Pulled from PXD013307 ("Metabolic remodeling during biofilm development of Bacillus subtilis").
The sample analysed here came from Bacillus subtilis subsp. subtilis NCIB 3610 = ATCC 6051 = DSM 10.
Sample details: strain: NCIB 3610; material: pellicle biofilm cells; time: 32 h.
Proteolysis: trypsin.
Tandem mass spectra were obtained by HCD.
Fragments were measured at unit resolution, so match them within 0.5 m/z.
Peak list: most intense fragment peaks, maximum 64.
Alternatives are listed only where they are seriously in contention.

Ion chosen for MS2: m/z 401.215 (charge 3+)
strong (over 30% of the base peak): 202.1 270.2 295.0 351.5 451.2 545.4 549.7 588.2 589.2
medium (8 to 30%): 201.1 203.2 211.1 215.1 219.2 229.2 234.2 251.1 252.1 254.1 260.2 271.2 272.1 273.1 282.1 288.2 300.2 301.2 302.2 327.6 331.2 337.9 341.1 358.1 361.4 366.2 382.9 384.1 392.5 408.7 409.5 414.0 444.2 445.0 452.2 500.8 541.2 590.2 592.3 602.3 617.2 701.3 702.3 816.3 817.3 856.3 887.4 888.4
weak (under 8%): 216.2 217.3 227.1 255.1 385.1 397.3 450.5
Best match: SNLADIHYIR, probability 99%
Modifications: none
Matched intensity: 37%
Measured neutral mass: 1200.623 Da
Specificity: one end was not made by the enzyme
Residues whose order the peaks leave open: S1-N2, I9-R10
Fragment matches:
ion	m/z
y3	451.2
y4	588.2
y5^2+	351.5
b2	202.1
y2-H2O	270.2
y7^2+	444.2
y3 isotope	452.2
y6^2+	408.7
y8^2+	500.8
y2	288.2
y6	816.3
y5	701.3
b5^2+	251.1
y7	887.4
y5 isotope	702.3